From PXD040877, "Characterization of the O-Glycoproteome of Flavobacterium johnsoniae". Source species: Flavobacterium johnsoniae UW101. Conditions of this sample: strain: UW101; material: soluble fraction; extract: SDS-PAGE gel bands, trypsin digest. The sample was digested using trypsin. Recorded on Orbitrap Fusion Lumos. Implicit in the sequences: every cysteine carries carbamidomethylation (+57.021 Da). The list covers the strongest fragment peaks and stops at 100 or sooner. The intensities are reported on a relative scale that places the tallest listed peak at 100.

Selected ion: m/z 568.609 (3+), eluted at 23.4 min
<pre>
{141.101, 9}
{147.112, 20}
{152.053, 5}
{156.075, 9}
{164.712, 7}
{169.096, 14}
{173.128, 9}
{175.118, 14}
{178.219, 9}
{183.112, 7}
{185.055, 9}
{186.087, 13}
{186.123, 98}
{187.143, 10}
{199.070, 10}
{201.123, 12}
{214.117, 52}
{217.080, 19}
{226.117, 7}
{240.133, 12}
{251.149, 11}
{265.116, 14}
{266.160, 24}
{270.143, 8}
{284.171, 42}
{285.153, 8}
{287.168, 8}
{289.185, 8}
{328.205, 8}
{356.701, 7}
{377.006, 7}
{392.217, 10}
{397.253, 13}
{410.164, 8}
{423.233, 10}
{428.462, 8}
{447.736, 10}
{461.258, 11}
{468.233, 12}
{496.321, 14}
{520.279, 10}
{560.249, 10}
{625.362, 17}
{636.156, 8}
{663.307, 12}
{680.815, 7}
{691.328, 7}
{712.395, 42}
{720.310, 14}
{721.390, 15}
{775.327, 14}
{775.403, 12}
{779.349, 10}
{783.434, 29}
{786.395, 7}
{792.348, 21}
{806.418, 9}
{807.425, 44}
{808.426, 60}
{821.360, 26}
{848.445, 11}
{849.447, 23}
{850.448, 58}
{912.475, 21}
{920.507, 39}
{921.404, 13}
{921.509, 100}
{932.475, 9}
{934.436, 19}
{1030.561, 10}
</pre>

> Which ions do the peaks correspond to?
{"147.112": "y1", "240.133": "b2-H2O", "266.160": "y2-H2O", "284.171": "y2", "287.168": "a3", "356.701": "y6²⁺", "392.217": "y7²⁺", "397.253": "y3", "447.736": "y8-H2O²⁺", "496.321": "y4", "625.362": "y5", "663.307": "b6", "712.395": "y6", "775.327": "b7-NH3", "783.434": "y7", "792.348": "b7", "912.475": "y8"}

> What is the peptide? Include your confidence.
KEGFNSEEASEVIHK
Assignment confidence: 0.99

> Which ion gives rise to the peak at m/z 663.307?
Identity of m/z 663.307: b6 - the first 6 residues (KEGFNS), charge 1+.